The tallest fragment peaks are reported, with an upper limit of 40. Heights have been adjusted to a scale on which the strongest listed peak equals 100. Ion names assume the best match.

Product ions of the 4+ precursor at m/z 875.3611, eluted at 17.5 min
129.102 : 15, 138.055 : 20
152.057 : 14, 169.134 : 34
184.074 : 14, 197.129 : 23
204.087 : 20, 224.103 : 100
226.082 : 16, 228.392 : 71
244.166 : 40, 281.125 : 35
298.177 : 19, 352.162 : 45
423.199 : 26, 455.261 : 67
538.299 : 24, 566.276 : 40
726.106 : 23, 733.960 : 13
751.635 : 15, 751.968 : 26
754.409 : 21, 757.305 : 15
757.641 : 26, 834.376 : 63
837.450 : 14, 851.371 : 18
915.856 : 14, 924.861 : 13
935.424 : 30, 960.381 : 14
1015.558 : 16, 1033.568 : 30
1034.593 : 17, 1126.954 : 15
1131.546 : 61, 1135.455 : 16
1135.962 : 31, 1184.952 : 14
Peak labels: 129.102 y1-H2O, 169.134 internal PV-CO, 197.129 internal PV, 224.103 b3-H3PO4, 244.166 y2, 281.125 b4-H3PO4, 298.177 internal PVT, 352.162 b5-H3PO4, 423.199 b6-H3PO4, 455.261 y4, 538.299 y5-H2O, 566.276 y10 2+, 834.376 y7, 837.450 y8-H3PO4, 935.424 y8, 1033.568 y10-H3PO4, 1131.546 y10, 1135.455 b23-H3PO4 2+, 1135.962 b23-H3PO4 2+ 13C
Top hit: S(ph)GPGAAN(deam)GNHDGHDDAKNQENEAPVTPT(ph)TPNPK
Confidence in the match: about even
Could also be: S(ph)GPGAANGNHDGHDDAKNQEN(deam)EAPVTPT(ph)TPNPK (less likely); S(ph)GPGAANGNHDGHDDAKN(deam)QENEAPVTPT(ph)TPNPK (less likely); S(ph)GPGAANGN(deam)HDGHDDAKNQENEAPVTPT(ph)TPNPK (less likely)
Precursor neutral mass: 3497.415 Da

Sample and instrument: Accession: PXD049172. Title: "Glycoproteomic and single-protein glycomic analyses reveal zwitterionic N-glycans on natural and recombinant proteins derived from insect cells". Organisms in this study: Spodoptera frugiperda and Trichoplusia ni. Sf9 cells grown 4 days in plain IPL-41 medium, lysed in urea, reduced, alkylated and trypsin-digested; C18-SPE cleanup, then IP-HILIC (TSK-Amide 80) glycopeptide fractionation; data-dependent nanoLC-ESI-MS/MS on an Orbitrap Exploris 480. Experimental condition: strain: Sf9; material: whole cell lysate; medium: IPL-41 medium without additives; time: 4 days; extract: tryptic glycopeptides, IP-HILIC enriched; fraction: IP-HILIC fraction 37. Proteins were subjected to digestion with trypsin. Run on Orbitrap Exploris 480.